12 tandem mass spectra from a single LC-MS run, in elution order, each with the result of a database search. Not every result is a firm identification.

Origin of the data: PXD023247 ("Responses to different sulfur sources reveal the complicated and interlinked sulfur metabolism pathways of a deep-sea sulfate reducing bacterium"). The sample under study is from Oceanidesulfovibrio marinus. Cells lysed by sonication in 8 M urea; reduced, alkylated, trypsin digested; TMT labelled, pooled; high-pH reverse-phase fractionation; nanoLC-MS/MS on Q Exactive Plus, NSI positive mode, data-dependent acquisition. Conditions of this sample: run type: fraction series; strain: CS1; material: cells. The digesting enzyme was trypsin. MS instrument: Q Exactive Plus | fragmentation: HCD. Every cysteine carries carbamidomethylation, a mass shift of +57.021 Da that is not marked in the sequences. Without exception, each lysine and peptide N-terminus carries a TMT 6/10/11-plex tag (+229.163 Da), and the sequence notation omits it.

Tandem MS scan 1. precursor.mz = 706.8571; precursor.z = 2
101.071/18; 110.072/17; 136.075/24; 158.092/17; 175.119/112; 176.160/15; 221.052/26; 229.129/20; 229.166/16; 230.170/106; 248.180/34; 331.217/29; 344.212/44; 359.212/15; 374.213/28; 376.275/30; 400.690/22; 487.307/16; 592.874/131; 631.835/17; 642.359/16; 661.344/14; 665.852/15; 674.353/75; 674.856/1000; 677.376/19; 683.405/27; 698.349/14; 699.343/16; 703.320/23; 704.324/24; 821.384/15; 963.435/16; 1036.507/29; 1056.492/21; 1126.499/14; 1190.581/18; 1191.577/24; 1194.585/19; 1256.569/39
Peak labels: 175.12: y1, 374.21: y3, 1036.51: y9, 158.09: y1-NH3, 229.13: y2-NH3, 674.86: precursor-CH4SO(2+), 698.35: precursor-NH3(2+), 101.07: Imm-Q, 230.17: tag ion
Proposed sequence: M[Oxidation]GELFSEQAR (very likely)
Precursor mass error: +2.0 ppm

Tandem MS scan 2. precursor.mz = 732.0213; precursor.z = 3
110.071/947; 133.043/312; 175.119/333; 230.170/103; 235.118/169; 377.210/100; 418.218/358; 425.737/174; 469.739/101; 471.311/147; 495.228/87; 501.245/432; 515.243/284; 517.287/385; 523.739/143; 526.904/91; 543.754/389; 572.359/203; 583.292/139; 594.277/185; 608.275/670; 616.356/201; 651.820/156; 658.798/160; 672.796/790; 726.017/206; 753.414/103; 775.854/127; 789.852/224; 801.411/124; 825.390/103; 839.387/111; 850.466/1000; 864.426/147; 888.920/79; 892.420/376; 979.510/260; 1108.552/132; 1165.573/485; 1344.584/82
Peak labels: 175.12: y1, 418.22: y3, 517.29: y4, 616.36: y5, 753.41: y6, 377.21: y6(2+), 850.47: y7, 425.74: y7(2+), 979.51: y8, 1108.55: y9, 1165.57: y10, 583.29: y10(2+), 651.82: y11(2+), 471.31: b3, 572.36: b4, 892.42: b6, 515.24: b7(2+), 543.75: b8(2+), 608.28: b9(2+), 1344.58: b10, 672.80: b10(2+), 789.85: b12(2+), 839.39: b13(2+), 888.92: b14(2+), 864.43: a6, 726.02: precursor-H2O(3+), 235.12: int. PH, 110.07: Imm-H, 133.04: Imm-C(cam), 230.17: tag ion
Proposed sequence: GLATCCHGEEPHVVGWR (near certain)
Precursor mass error: +0.5 ppm

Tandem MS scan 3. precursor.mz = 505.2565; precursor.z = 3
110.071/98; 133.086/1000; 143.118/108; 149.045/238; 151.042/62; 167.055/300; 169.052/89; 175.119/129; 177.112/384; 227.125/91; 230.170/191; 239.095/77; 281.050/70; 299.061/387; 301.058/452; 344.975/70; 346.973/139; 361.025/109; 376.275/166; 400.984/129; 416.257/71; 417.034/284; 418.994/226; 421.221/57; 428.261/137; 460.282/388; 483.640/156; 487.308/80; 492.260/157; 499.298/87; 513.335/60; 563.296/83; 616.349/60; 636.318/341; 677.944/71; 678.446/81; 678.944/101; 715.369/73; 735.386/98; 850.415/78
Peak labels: 175.12: y1, 421.22: y3, 563.30: y5, 492.26: b2, 636.32: b4, 735.39: b5, 850.42: b6, 428.26: y4-CH4SO, 499.30: y5-CH4SO, 715.37: y7-CH4SO, 230.17: tag ion
Proposed sequence: FDSGVDTAAVM[Oxidation]R (very likely)
Precursor mass error: +2.1 ppm

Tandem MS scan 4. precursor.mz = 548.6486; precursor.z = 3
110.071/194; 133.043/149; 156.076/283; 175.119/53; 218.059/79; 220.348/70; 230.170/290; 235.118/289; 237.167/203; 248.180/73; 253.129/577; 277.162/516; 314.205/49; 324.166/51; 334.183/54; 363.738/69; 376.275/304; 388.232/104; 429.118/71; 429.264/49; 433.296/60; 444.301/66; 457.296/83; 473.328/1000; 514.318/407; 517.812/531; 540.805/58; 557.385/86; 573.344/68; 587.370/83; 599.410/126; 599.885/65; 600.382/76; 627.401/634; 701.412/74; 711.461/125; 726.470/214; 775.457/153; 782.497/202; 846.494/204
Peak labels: 376.28: y1, 473.33: y2, 237.17: y2(2+), 587.37: y3, 701.41: y4, 457.30: b3, 514.32: b4, 627.40: b5, 726.47: b6, 599.41: a5, 133.04: Imm-C(cam), 230.17: tag ion
Proposed sequence: GAVGIVGCNNPK (near certain)
Precursor mass error: +0.6 ppm

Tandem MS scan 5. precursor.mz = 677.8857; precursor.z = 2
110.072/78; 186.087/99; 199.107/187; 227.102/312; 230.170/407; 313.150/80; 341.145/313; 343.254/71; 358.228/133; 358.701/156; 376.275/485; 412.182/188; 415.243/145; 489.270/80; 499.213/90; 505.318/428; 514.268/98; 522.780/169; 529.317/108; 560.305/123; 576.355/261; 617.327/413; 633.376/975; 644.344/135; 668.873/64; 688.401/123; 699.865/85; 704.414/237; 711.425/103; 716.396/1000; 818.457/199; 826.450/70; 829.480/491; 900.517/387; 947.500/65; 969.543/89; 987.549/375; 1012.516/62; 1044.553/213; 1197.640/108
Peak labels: 376.28: y1, 711.43: y4, 826.45: y5, 1012.52: y7, 343.25: b1, 529.32: b3, 644.34: b4, 668.87: precursor-H2O(2+), 230.17: tag ion
Proposed sequence: LADDFTSK (very likely)
Precursor mass error: +1.7 ppm
Likely also present: QMAGVLASPENAGAEK/3 at m/z 677.70, with 489.27: b2, 505.32: y2, 560.31: b3, 576.36: y3, 617.33: b4, 633.38: y4, 704.41: y5, 716.40: b5, 818.46: y6, 829.48: b6, 900.52: b7, 947.50: y7, 987.55: b8, 1044.55: y8

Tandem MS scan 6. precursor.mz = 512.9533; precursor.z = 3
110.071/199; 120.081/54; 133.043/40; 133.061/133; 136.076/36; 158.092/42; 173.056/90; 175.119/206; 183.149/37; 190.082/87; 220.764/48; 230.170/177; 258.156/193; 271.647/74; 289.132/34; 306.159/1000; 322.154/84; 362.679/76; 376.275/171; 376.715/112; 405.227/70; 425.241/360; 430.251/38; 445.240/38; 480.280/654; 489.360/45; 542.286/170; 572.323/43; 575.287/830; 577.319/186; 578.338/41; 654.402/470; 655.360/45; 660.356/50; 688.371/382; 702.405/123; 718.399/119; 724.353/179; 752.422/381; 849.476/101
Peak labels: 175.12: y1, 405.23: y3, 542.29: y4, 271.65: y4(2+), 752.42: y6, 376.72: y6(2+), 849.48: y7, 425.24: y7(2+), 575.29: b3, 688.37: b4, 158.09: y1-NH3, 110.07: Imm-H, 230.17: tag ion
Proposed sequence: ETDIPPLHMVR (very likely)
Precursor mass error: +3.1 ppm

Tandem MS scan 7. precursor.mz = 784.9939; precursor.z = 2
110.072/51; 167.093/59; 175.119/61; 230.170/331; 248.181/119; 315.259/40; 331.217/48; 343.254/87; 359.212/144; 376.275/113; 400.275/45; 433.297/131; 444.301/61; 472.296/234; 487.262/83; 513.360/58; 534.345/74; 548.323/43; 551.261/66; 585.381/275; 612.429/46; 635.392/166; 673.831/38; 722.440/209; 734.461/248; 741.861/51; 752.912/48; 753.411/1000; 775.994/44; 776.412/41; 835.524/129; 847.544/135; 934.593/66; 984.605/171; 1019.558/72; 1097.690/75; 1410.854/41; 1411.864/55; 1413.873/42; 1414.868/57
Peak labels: 376.28: y1, 433.30: y2, 534.35: y3, 635.39: y4, 734.46: y5, 847.54: y6, 984.61: y7, 1097.69: y8, 359.21: b1, 472.30: b2, 585.38: b3, 722.44: b4, 835.52: b5, 934.59: b6, 331.22: a1, 444.30: a2, 775.99: precursor-H2O(2+), 110.07: Imm-H, 230.17: tag ion
Proposed sequence: EIIHIVTTGK (near certain)
Precursor mass error: +1.9 ppm

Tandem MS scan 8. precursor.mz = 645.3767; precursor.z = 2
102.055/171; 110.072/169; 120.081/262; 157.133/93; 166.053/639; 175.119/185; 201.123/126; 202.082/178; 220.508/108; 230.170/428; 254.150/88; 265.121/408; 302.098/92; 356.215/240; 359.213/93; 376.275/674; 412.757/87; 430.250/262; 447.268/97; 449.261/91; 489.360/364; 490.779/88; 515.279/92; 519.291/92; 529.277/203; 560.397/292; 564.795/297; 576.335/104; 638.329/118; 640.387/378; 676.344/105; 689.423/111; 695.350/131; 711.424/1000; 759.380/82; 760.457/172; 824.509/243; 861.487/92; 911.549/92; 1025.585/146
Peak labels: 175.12: y1, 430.25: b2, 102.06: Imm-E, 230.17: tag ion
Proposed sequence: AEAIAMVTVR (toss-up)

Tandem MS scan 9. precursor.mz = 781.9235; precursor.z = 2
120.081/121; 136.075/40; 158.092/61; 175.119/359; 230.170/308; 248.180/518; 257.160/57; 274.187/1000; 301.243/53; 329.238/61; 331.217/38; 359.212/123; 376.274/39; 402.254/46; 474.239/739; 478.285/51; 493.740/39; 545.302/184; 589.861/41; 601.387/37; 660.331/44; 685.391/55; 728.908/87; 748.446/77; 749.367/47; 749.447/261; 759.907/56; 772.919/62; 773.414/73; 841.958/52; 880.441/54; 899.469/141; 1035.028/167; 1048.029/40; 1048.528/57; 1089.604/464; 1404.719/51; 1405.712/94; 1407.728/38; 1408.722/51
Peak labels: 175.12: y1, 274.19: y2, 1089.60: y10, 545.30: y10(2+), 359.21: b1, 474.24: b2, 158.09: y1-NH3, 257.16: y2-NH3, 331.22: a1, 772.92: precursor-H2O(2+), 773.41: precursor-NH3(2+), 120.08: Imm-F, 230.17: tag ion
Proposed sequence: EDPFNATLTAVR (very likely)
Precursor mass error: +1.4 ppm

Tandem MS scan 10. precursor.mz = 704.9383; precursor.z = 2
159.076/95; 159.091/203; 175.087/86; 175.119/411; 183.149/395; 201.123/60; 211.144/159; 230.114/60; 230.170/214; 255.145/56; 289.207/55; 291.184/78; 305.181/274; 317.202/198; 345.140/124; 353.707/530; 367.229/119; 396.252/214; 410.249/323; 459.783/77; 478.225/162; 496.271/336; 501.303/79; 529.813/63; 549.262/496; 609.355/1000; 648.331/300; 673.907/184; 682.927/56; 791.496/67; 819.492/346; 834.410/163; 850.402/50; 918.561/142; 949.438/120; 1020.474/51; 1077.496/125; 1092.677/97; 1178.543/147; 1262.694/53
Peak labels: 175.12: y1, 1092.68: y10, 317.20: b1, 255.15: y2-NH3, 396.25: b2-H2O, 289.21: a1, 230.17: tag ion
Proposed sequence: SPVVLTPTLPR (toss-up)

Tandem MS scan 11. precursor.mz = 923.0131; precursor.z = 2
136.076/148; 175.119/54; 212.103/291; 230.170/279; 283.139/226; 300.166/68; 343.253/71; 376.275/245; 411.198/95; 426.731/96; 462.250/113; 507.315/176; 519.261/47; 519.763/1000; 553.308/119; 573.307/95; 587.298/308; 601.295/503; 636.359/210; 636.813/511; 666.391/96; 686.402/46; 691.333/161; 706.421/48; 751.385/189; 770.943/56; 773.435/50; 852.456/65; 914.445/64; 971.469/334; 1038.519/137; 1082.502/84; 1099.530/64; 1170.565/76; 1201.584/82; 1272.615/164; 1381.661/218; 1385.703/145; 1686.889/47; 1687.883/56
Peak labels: 175.12: y1, 343.25: b1, 686.40: b5, 773.44: b6, 230.17: tag ion
Proposed sequence: IGSAQSPFGQLQNLR (very likely)
Precursor mass error: +0.5 ppm
Likely also present: WHLGEADYALPNAQGYDEMK/3 at m/z 922.79, with 376.28: y1, 507.32: y2, 553.31: b2, 636.36: y3, 666.39: b3, 751.39: y4, 852.46: b5, 914.45: y5, 971.47: y6, 1038.52: b7, 1099.53: y7, 1170.57: y8, 1201.58: b8, 1272.62: b9, 1381.66: y10, 1385.70: b10

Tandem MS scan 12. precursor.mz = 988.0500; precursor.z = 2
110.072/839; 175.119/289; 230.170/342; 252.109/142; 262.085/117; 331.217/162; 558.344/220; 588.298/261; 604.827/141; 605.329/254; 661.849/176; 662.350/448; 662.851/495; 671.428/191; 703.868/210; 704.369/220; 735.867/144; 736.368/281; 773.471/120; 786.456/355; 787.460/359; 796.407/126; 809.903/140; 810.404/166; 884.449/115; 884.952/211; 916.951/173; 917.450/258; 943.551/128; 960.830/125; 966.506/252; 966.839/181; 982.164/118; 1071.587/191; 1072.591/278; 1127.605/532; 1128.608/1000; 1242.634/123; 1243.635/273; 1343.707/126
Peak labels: 588.30: b3, 230.17: tag ion
Proposed sequence: WGDAGVDIVVEATGK (toss-up); alternatively IGDTIRRLCLDGSNR (long shot)
The evidence is split between these peptides.